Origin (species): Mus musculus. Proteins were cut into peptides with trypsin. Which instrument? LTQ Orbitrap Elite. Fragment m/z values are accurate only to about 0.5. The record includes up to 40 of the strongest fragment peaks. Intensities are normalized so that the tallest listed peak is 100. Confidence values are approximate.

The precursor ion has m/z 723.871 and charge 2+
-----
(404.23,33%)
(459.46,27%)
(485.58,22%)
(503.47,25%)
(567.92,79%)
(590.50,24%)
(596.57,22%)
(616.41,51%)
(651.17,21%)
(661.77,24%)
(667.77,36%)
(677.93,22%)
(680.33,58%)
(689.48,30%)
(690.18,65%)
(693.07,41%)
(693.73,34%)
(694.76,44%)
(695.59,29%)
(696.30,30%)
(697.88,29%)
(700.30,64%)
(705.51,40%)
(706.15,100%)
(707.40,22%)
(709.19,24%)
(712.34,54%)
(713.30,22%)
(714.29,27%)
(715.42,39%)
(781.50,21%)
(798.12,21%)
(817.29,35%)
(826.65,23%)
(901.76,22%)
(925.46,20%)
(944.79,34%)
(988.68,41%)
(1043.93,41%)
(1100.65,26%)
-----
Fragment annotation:
404.23	y4
503.47	y5
616.41	y6
901.76	y9
988.68	y10
459.46	b4
1100.65	b11
Best candidate: C(+39.99)MALSTAILVGEAK 0.35